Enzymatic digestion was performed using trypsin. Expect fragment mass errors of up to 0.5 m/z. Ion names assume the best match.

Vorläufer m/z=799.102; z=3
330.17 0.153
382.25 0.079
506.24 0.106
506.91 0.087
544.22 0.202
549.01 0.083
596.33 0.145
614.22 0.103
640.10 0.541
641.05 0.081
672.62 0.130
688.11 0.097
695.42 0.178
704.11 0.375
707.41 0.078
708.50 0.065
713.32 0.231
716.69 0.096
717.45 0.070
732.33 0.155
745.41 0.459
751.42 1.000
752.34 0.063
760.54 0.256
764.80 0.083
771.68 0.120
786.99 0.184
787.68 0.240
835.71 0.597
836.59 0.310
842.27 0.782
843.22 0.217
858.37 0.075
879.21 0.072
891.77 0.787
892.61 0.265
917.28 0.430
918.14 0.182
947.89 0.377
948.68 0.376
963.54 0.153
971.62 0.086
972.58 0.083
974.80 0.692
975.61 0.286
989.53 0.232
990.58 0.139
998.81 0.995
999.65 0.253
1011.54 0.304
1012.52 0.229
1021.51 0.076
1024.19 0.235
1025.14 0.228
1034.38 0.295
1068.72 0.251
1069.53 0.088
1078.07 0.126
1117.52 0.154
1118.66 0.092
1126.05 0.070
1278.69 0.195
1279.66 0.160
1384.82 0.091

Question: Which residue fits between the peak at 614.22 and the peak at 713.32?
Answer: For a gap of 99.10, the match is valine (V), with residue mass 99.07.

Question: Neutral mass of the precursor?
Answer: Result 2394.284 Da; calc: (m/z − 1.00728) × 3.

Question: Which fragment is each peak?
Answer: 1011.54 (y9+) | 506.24 (y9++) | 1278.69 (y12+) | 640.10 (y12++) | 704.11 (y13++) | 760.54 (y14++) | 842.27 (y15++) | 891.77 (y16++) | 947.89 (y17++) | 998.81 (y18++) | 1034.38 (y19++) | 1078.07 (y20++) | 1126.05 (y21++) | 614.22 (b7+) | 713.32 (b8+) | 989.53 (b10+) | 1384.82 (b14+) | 330.17 (y3-NH3+) | 382.25 (b5-H2O+) | 596.33 (b7-H2O+) | 971.62 (b10-H2O+) | 751.42 (y21+++ or y14-H2O++) | 1068.72 (b21++ or y20-H2O++) | 990.58 (b10+ 13C) | 1012.52 (y9+ 13C) | 1279.66 (y12+ 13C)

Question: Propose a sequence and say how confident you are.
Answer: SGPSATLVYLKPGLPFSEGFSIK (99%)

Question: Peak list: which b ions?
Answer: b7, b8, b10 and b14.

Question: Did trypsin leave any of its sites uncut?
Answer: The peptide contains none.

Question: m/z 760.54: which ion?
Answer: Assignment for m/z 760.54: y14++, i.e. the last 14 residues (LKPGLPFSEGFSIK), charge 2+.

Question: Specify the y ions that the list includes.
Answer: y9, y12, y13, y14, y15, y16, y17, y18, y19, y20 and y21.